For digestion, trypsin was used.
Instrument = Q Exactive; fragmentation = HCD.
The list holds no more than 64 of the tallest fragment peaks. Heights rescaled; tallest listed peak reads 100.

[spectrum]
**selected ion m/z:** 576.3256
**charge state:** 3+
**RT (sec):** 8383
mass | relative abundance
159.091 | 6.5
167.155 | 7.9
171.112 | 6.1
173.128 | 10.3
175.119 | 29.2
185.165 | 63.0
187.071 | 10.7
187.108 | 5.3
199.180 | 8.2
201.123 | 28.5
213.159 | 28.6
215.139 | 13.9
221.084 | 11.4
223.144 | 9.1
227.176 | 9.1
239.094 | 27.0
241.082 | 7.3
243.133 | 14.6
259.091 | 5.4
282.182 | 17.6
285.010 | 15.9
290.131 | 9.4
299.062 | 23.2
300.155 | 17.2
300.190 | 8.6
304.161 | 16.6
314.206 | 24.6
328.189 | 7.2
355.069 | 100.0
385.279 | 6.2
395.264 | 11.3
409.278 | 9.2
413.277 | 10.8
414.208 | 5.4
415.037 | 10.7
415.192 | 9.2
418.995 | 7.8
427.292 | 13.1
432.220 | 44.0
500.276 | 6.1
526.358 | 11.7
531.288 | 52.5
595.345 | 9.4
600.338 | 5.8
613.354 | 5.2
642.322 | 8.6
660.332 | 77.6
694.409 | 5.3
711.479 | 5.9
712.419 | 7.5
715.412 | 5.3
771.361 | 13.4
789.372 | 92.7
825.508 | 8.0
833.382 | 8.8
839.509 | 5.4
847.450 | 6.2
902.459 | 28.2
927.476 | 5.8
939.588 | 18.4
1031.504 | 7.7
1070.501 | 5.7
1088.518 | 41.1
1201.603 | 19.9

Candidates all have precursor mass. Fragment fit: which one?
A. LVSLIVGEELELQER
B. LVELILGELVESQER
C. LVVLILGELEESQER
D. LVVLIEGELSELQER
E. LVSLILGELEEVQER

LVSLILGELEEVQER, labeled E. A count of matched b and y ions gives 8 for A, 4 for B, 4 for C, 4 for D and 15 for E.

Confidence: 0.99
Fragment annotation:
171.112,int. LG
173.128,int. SL-CO
175.119,y1
185.165,a2
187.071,int. GE
187.108,int. VS
199.180,int. LI-CO
201.123,int. SL
213.159,b2
215.139,int. EL-CO
227.176,int. LI
241.082,int. EE-H2O
243.133,int. EL
259.091,int. EE
282.182,b3-H2O
300.155,int. LGE
300.190,b3
304.161,y2
314.206,int. SLI
385.279,a4
395.264,b4-H2O
413.277,b4
414.208,y3-H2O
415.192,y3-NH3
427.292,int. SLIL
432.220,y3
526.358,b5
531.288,y4
642.322,y5-H2O
660.332,y5
771.361,y6-H2O
789.372,y6
825.508,b8
902.459,y7
1031.504,y8
1070.501,y9-H2O
1088.518,y9
1201.603,y10